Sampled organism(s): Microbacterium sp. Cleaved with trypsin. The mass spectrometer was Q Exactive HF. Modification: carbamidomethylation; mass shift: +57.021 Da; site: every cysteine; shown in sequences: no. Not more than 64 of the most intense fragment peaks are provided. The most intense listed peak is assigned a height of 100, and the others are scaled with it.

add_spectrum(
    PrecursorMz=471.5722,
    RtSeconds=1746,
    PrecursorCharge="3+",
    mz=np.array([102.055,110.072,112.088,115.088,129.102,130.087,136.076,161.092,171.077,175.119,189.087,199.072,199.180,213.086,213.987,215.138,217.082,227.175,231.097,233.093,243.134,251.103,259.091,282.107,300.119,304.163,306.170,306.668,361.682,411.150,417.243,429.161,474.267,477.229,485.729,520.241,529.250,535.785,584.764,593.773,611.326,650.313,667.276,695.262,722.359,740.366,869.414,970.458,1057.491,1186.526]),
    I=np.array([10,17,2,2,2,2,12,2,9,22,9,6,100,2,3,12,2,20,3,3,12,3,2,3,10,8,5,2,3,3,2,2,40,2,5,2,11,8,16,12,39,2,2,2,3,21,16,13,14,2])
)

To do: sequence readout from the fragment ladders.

With a charge of 3+, the precursor at m/z 471.5722 amounts to 1411.695 Da as a neutral molecule.

y series (read from the C-terminus; start 19.018, water plus a proton):
y1 175.119: +156.101 = R
y2 304.163: +129.044 = E
y3 417.243: +113.080 = L/I
y4 474.267: +57.024 = G
y5 611.326: +137.059 = H
y6 740.366: +129.040 = E
y7 869.414: +129.048 = E
y8 970.458: +101.044 = T
y9 1057.491: +87.033 = S
y10 1186.526: +129.035 = E
Subtracting the last y ion from MH+: 226.18 = perhaps L/I + L/I

These singly charged ions give only part of the sequence: [226.18]ESTEEHGLER. Any L could be I.

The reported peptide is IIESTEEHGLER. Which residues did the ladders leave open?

II weighs 226.168, for the gap of 226.18.
The whole peptide comes to 1411.694 Da, against 1411.695 measured.

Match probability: 99%
Fragment ions: 102.055 -> immonium E; 110.072 -> immonium H; 112.088 -> immonium R-NH3; 161.092 -> internal ST-CO; 171.077 -> internal ST-H2O; 175.119 -> y1; 189.087 -> internal ST; 199.072 -> internal ES-H2O; 199.180 -> a2; 213.086 -> internal TE-H2O; 215.138 -> internal IE-CO; 217.082 -> internal ES; 227.175 -> b2; 231.097 -> internal TE; 243.134 -> internal IE; 259.091 -> internal EE; 304.163 -> y2; 306.170 -> y5(2+); 361.682 -> y6-H2O(2+); 417.243 -> y3; 474.267 -> y4; 485.729 -> y8(2+); 520.241 -> y9-H2O(2+); 529.250 -> y9(2+); 584.764 -> y10-H2O(2+); 593.773 -> y10(2+); 611.326 -> y5; 650.313 -> y11(2+); 722.359 -> y6-H2O; 740.366 -> y6; 869.414 -> y7; 970.458 -> y8; 1057.491 -> y9; 1186.526 -> y10